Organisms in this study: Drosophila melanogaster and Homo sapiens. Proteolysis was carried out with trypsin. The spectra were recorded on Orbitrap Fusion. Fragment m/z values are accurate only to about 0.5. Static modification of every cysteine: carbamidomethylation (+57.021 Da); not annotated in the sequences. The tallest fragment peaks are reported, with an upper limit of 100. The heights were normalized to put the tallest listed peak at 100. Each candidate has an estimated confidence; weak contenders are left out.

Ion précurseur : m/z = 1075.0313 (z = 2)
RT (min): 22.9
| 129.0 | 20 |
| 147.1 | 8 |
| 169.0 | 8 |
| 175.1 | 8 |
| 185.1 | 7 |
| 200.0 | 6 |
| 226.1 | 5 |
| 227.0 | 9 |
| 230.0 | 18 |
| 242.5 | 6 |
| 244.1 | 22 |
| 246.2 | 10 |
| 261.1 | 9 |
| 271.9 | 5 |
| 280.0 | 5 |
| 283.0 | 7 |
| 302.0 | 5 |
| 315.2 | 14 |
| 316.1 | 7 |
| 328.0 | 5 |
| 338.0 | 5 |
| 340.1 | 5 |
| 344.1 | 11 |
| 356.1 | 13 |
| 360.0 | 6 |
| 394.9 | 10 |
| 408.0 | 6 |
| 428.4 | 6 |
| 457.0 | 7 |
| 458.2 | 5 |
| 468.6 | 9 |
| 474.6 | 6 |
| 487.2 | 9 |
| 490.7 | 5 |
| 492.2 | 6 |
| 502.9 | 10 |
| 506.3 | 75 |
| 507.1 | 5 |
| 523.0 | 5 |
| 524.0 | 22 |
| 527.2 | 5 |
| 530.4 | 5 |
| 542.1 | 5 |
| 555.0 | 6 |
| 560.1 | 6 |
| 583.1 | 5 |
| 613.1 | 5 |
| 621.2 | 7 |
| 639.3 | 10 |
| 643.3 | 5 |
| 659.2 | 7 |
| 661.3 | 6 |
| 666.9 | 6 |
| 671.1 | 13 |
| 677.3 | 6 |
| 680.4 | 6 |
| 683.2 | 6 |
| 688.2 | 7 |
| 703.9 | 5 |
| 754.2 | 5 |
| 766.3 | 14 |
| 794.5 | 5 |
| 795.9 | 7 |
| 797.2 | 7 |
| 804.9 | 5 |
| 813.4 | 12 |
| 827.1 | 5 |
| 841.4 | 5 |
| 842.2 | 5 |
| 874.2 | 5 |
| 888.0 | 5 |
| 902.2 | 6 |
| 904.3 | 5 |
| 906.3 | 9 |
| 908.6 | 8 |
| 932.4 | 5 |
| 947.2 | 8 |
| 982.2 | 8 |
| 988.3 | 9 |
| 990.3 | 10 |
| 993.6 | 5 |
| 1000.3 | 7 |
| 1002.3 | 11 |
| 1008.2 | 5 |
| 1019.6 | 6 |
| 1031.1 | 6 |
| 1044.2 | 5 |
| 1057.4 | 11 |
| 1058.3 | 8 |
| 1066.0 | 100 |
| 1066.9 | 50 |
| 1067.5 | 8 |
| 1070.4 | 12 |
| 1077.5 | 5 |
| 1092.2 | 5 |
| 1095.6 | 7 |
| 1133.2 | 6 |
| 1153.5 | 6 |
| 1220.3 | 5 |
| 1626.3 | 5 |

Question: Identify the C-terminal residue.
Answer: Lysine, K.

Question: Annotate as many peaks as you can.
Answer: 147.1 y1 +K; 246.2 y2 +V; 506.3 y4 +PY; 621.2 y5 +D; 906.3 y7 +RE; 1019.6 y8 +I; 804.9 y13²⁺; 688.2 b6; 129.0 y1-H2O; 169.0 b2-NH3; 671.1 b6-NH3; 1002.3 b17²⁺ or y17-H2O²⁺; 1066.0 p-H2O²⁺; 507.1 y4 13C

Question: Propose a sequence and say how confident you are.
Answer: QGPEEFIQSNIREDPYVK
Match confidence: confident

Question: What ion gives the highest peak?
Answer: The signal at m/z 1066.0 corresponds to p-H2O²⁺, namely the whole peptide after loss of water.

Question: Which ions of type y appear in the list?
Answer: y1, y2, y4, y5, y7, y8 and y13.

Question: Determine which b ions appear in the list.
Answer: b6.

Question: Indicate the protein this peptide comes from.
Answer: FI01414p (Mtr3, Q9VW53, Drosophila melanogaster), residues 307 to 324.